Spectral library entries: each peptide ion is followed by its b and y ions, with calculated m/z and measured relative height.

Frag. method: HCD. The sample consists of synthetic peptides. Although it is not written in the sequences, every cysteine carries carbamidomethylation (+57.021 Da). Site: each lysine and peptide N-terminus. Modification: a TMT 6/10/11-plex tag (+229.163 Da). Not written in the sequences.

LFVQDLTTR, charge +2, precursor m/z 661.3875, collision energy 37
175.119 <350> = y(1);
276.167 <70> = y(2);
343.254 <410> = b(1);
377.214 <60> = y(3);
490.298 <939> = y(4);
589.391 <290> = b(3);
605.325 <70> = y(5);
717.450 <140> = b(4);
733.384 <110> = y(6);
832.477 <999> = b(5);
945.561 <140> = b(6);
979.521 <390> = y(8);
1046.608 <70> = b(7)

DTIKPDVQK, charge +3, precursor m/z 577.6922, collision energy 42
345.197 <420> = b(1);
376.276 <639> = y(1);
446.245 <400> = b(2);
458.797 <390> = b(4)(2+);
504.334 <260> = y(2);
559.329 <320> = b(3);
564.837 <999> = b(6)(2+);
586.874 <120> = y(6)(2+);
603.403 <699> = y(3);
614.371 <120> = b(7)(2+);
643.416 <70> = y(7)(2+);
678.400 <110> = b(8)(2+);
693.940 <170> = y(8)(2+);
718.430 <90> = y(4);
815.482 <839> = y(5);
916.587 <50> = b(4);
1128.667 <50> = b(6)

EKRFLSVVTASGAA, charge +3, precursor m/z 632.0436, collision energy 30
161.092 <185> = y(2);
218.114 <74> = y(3);
305.146 <74> = y(4);
659.916 <111> = b(7)(2+);
709.450 <222> = b(8)(2+);
759.974 <333> = b(9)(2+);
795.493 <444> = b(10)(2+);
839.009 <407> = b(11)(2+);
867.519 <999> = b(12)(2+);
903.038 <148> = b(13)(2+)

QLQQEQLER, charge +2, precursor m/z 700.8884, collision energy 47
175.119 <959> = y(1);
304.162 <110> = y(2);
358.229 <999> = b(1);
417.246 <90> = y(3);
471.313 <470> = b(2);
545.304 <150> = y(4);
599.371 <360> = b(3);
674.347 <40> = y(5);
727.430 <150> = b(4);
802.405 <40> = y(6);
856.473 <110> = b(5);
930.464 <30> = y(7);
984.531 <40> = b(6);
1043.548 <50> = y(8)

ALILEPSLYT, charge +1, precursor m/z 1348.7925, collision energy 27
301.207 <20> = b(1);
414.291 <70> = b(2);
527.375 <190> = b(3);
580.298 <50> = y(5);
640.460 <220> = b(4);
769.502 <999> = b(5);
866.555 <30> = b(6);
953.587 <60> = b(7);
1066.671 <130> = b(8);
1229.734 <150> = b(9)

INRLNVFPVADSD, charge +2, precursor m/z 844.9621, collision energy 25
221.077 <30> = y(2);
343.254 <30> = b(1);
407.141 <20> = y(4);
457.297 <10> = b(2);
470.301 <20> = b(6)(2+);
543.835 <130> = b(7)(2+);
592.361 <70> = b(8)(2+);
603.262 <310> = y(6);
613.398 <10> = b(3);
641.895 <250> = b(9)(2+);
677.414 <260> = b(10)(2+);
726.482 <20> = b(4);
734.927 <999> = b(11)(2+);
750.330 <100> = y(7);
778.443 <220> = b(12)(2+);
840.525 <20> = b(5);
939.594 <90> = b(6);
1086.662 <220> = b(7);
1282.783 <30> = b(9);
1346.670 <20> = y(12);
1353.820 <10> = b(10)

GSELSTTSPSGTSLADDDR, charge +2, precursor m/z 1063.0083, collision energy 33
175.119 <599> = y(1);
287.192 <90> = b(1);
290.146 <999> = y(2);
374.224 <150> = b(2);
405.173 <549> = y(3);
503.266 <500> = b(3);
520.200 <60> = y(4);
591.237 <80> = y(5);
616.350 <390> = b(4);
703.382 <300> = b(5);
791.353 <70> = y(7);
804.430 <180> = b(6);
905.478 <260> = b(7);
949.422 <50> = y(9);
992.510 <410> = b(8);
1036.454 <30> = y(10);
1133.507 <320> = y(11);
1176.595 <40> = b(10);
1220.539 <170> = y(12);
1233.616 <30> = b(11);
1321.587 <110> = y(13);
1334.664 <40> = b(12);
1422.634 <100> = y(14);
1509.666 <100> = y(15);
1622.750 <50> = y(16);
1720.844 <60> = b(16);
1835.871 <50> = b(17)

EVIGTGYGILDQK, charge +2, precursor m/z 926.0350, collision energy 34
359.213 <579> = b(1);
376.276 <380> = y(1);
458.281 <689> = b(2);
504.334 <999> = y(2);
571.365 <400> = b(3);
619.361 <220> = y(3);
628.387 <180> = b(4);
697.398 <40> = y(11)(2+);
729.434 <160> = b(5);
732.445 <200> = y(4);
786.456 <150> = b(6);
845.529 <50> = y(5);
902.551 <220> = y(6);
949.519 <120> = b(7);
1006.541 <110> = b(8);
1065.614 <40> = y(7);
1119.625 <90> = b(9);
1122.636 <110> = y(8);
1223.683 <40> = y(9);
1232.709 <50> = b(10);
1280.705 <220> = y(10);
1347.736 <190> = b(11);
1393.789 <110> = y(11);
1475.794 <40> = b(12);
1492.857 <50> = y(12)

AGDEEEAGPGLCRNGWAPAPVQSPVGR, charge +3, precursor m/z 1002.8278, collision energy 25
473.256 <714> = b(3);
843.391 <143> = b(14)(2+);
860.383 <428> = b(6);
931.421 <143> = b(7);
964.942 <143> = b(16)(2+);
1000.460 <571> = b(17)(2+);
1007.563 <285> = y(10);
1038.531 <143> = y(20)(2+);
1074.050 <714> = y(21)(2+);
1078.600 <143> = y(11);
1084.505 <285> = b(19)(2+);
1138.571 <285> = y(22)(2+);
1203.093 <143> = y(23)(2+);
1267.614 <999> = y(24)(2+);
1353.638 <143> = y(26)(2+)

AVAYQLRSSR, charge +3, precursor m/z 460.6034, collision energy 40
175.119 <799> = y(1);
262.151 <90> = y(2);
301.207 <350> = b(1);
309.688 <20> = y(5)(2+);
349.183 <260> = y(3);
400.276 <599> = b(2);
471.313 <999> = b(3);
490.767 <80> = y(8)(2+);
516.314 <70> = b(7)(2+);
540.301 <140> = y(9)(2+);
618.368 <40> = y(5);
634.376 <280> = b(4);
746.427 <30> = y(6);
762.435 <80> = b(5);
909.490 <20> = y(7);
980.527 <50> = y(8)

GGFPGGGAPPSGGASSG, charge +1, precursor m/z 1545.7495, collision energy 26
491.282 <170> = b(3);
588.334 <20> = b(4);
645.356 <70> = b(5);
702.377 <80> = b(6);
716.321 <999> = y(9);
759.399 <90> = b(7);
787.358 <40> = y(10);
830.436 <999> = b(8);
901.401 <20> = y(12);
927.489 <90> = b(9);
1055.475 <549> = y(14);
1111.573 <100> = b(11);
1168.595 <60> = b(12);
1202.544 <40> = y(15);
1225.616 <60> = b(13);
1259.565 <40> = y(16);
1296.653 <120> = b(14);
1383.685 <70> = b(15);
1470.718 <70> = b(16)

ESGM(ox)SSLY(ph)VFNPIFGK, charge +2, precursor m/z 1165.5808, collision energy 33
359.213 <440> = b(1);
376.276 <330> = y(1);
433.297 <879> = y(2);
446.245 <220> = b(2);
503.266 <150> = b(3);
580.366 <869> = y(3);
650.302 <120> = b(4);
693.450 <60> = y(4);
737.334 <90> = b(5);
790.502 <999> = y(5);
824.366 <90> = b(6);
904.545 <290> = y(6);
937.450 <90> = b(7);
1051.614 <230> = y(7);
1150.682 <120> = y(8);
1180.479 <100> = b(8);
1279.548 <70> = b(9);
1393.712 <60> = y(9);
1426.616 <40> = b(10);
1506.796 <30> = y(10);
1540.659 <90> = b(11);
1593.828 <40> = y(11);
1680.860 <30> = y(12);
1750.796 <20> = b(13)